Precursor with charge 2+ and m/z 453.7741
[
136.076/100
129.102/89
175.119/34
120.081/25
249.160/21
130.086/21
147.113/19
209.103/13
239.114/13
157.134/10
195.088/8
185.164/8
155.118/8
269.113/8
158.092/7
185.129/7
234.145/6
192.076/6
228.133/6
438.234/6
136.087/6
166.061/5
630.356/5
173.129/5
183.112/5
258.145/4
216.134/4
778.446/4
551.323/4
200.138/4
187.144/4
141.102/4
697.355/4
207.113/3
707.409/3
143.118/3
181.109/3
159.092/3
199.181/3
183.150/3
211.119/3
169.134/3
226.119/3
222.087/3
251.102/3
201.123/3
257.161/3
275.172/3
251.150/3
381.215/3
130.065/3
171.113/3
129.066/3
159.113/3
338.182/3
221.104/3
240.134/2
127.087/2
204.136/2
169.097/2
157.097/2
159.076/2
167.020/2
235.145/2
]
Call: KAGVIGFSK - very high, 99%
PTMs: none | Error: +0.2 ppm | Share of listed intensity explained: 36% | Bonds covered: 8 of 8 | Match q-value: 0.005 | Cleavage: one end was not made by the enzyme | Residues whose order the peaks leave open: none
Peak labels: 129.102 (y1-H2O); 120.081 (immonium F); 130.086 (y1-NH3); 147.113 (y1); 234.145 (y2); 438.234 (y4); 183.112 (b2-NH3); 216.134 (y2-H2O); 778.446 (y8); 551.323 (y5); 200.138 (b2); 707.409 (y7); 257.161 (b3); 381.215 (y3); 240.134 (b3-NH3)

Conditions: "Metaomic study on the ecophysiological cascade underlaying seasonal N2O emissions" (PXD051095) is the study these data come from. Recorded for this sample: organism: wastewater treatment plant microbial community; extract: total protein, tryptic peptides. The digest was prepared with trypsin. Instrument and fragmentation method: Q Exactive Plus, HCD.